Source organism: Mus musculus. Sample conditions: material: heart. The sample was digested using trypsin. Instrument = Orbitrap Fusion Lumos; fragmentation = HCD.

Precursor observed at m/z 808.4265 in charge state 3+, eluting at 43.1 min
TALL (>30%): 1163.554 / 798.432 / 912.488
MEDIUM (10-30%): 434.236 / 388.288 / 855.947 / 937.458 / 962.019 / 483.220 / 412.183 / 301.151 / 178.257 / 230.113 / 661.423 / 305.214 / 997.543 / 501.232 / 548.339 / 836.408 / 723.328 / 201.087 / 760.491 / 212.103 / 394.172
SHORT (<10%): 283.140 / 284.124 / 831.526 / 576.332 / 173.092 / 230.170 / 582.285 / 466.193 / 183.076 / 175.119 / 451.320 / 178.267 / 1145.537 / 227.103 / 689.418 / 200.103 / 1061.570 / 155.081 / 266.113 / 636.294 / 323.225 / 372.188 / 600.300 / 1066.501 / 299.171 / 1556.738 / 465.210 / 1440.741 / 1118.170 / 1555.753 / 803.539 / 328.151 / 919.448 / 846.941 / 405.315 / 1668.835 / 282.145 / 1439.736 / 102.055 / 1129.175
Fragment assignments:
102.055  a_1
173.092  a_2
175.119  y_1
183.076  b_2-H2O
200.103  int QA
201.087  b_2
212.103  int TQ-H2O
227.103  int PE
230.113  int TQ
283.140  int ATQ-H2O
284.124  b_3-H2O
299.171  int QAV
301.151  int ATQ
305.214  whole tag
328.151  int PET
372.188  int ATQA
412.183  b_4-H2O
434.236  y_4
483.220  b_5-H2O
501.232  b_5
548.339  int DK(tmtpro)
582.285  y_11(2+)
600.300  b_6
636.294  y_6
661.423  int LDK(tmtpro)
723.328  y_7
760.491  int VLDK(tmtpro)
798.432  y_12(2+)
836.408  y_8
846.941  y_13-H2O(2+)
855.947  y_13(2+)
912.488  y_14(2+)
919.448  y_9-H2O
937.458  y_9
962.019  y_15(2+)
997.543  y_16(2+)
1061.570  y_17(2+)
1066.501  y_10
1145.537  y_11-H2O
1163.554  y_11
Best hit: EATQAVLDK(tmtpro)PETLSSDASTR - 0.99
PTMs: a TMTpro tag on K9; Elemental formula: C95[13C]7H172N26[15N]2O39; Theoretical neutral mass: 2422.2512 Da; Precursor error: +2.7 ppm; Matched intensity: 80%; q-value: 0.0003; Organism: Mus musculus; Measured neutral mass: 2422.258 Da; Order not shown by the fragments: E1-A2, S15-D16, A17-T19